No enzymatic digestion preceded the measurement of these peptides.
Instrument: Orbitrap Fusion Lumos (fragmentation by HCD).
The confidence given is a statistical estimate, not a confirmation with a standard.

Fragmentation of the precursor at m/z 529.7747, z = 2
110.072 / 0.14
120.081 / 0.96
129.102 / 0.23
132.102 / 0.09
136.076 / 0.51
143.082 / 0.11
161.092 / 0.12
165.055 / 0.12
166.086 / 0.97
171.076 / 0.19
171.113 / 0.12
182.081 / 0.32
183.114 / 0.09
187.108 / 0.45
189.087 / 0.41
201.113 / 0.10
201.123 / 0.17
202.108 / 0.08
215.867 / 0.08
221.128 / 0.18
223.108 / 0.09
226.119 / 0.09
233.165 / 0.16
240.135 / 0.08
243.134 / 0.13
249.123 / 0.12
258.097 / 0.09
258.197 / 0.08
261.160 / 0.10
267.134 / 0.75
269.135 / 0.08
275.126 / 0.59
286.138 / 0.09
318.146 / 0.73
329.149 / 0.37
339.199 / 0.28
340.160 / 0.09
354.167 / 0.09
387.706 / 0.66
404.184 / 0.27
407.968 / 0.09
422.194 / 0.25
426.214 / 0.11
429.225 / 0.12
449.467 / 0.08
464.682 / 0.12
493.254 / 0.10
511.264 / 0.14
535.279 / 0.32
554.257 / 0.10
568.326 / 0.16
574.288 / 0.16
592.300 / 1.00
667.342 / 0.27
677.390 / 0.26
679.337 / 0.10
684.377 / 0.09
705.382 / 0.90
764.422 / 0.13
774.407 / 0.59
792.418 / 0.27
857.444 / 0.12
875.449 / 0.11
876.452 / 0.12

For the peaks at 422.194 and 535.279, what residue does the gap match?
The gap is 113.085, which matches leucine or isoleucine (L/I), residue mass 113.084.

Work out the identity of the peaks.
mz,ion
166.09,y1+
267.13,y2+
354.17,y3+
275.13,b2+
422.19,b3+
535.28,b4+
592.30,b5+
705.38,b6+
792.42,b7+
249.12,y2-H2O+
404.18,b3-H2O+
574.29,b5-H2O+
774.41,b7-H2O+
387.71,b7-H2O++
875.45,b8-H2O+
677.39,a6+
764.42,a7+
161.09,internal ST-CO
171.08,internal ST-H2O
171.11,internal LG
183.11,internal IS-H2O
189.09,internal ST
201.12,internal IS
233.17,internal FL-CO
261.16,internal FL
110.07,imm H
120.08,imm F
876.45,b8-H2O+ isotope

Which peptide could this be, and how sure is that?
HHFLGISTF
Probability: 99%

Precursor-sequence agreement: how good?
theoretical_mz=529.7745; error=+0.3 ppm.

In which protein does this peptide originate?
Alcohol dehydrogenase 1A (ADH1A, P07327), residues 139 to 147.

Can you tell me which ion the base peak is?
Peak at m/z 592.300, assigned b5+: the first 5 residues (HHFLG), charge 1+.

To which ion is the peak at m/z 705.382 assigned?
m/z: 705.382 | Ion: b6+ | Description: the first 6 residues (HHFLGI), charge 1+